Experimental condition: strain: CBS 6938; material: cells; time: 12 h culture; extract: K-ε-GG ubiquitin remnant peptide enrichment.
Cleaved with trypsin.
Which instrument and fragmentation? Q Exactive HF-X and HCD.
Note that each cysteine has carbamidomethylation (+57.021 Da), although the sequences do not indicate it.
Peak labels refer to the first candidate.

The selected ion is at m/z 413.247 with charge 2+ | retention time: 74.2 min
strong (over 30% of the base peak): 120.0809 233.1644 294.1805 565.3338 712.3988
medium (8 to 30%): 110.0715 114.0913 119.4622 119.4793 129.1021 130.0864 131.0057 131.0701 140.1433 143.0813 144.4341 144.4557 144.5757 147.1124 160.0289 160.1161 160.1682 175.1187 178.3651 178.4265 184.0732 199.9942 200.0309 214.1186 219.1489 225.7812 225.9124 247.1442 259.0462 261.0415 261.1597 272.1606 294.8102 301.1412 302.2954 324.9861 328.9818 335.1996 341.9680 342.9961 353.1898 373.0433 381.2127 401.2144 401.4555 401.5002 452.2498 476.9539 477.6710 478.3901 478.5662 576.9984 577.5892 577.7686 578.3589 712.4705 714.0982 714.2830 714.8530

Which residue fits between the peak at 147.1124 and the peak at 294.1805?
Difference 147.0681, in line with phenylalanine (F) (residue mass 147.0684).

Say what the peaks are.
120.0809 (Imm-F), 129.1021 (y1-18), 130.0864 (y1-17), 147.1124 (y1), 233.1644 (a2), 261.1597 (b2), 272.1606 (internal LAS), 294.1805 (y2), 381.2127 (y3), 452.2498 (y4), 565.3338 (y5), 712.3988 (y6)

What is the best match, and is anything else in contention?
IFLASFK, near certain

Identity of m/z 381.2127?
For m/z 381.2127, the assignment is y3: the last 3 residues (SFK), charge 1+.